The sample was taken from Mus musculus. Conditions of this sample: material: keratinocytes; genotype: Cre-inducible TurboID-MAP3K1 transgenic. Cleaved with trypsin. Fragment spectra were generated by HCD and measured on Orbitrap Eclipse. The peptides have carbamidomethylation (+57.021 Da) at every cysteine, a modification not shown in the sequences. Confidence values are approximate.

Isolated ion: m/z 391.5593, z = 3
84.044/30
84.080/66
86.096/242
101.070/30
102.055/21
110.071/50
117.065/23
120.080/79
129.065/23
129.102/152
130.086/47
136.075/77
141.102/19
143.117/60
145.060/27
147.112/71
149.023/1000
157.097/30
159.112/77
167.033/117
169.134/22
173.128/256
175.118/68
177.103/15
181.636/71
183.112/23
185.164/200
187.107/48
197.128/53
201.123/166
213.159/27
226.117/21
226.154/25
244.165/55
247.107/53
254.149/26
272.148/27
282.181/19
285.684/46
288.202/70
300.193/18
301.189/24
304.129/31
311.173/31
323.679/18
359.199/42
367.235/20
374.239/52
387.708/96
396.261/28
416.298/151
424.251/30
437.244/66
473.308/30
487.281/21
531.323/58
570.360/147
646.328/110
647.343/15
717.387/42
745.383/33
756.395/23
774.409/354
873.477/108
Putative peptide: VSLVGADDLRK - very high
Chemical formula: C50H89N15O17; Precursor mass error: -0.0 ppm; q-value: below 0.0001; Protein: Protein scribble homolog (Scrib, Q80U72); Measured neutral mass: 1171.656 Da; Order not fixed by the main ion series: V1-S2, L9-R10
Peak annotations:
ion	m/z
y1	147.112
y3	416.298
y4	531.323
y5^2+	323.679
y6	717.387
y6^2+	359.199
y7	774.409
y7^2+	387.708
y8	873.477
y8^2+	437.244
b2	187.107
b3	300.193
y1-H2O	129.102
y1-NH3	130.086
y7-H2O	756.395
b3-H2O	282.181
a2	159.112
K-NH3 immonium	84.080
L/I immonium	86.096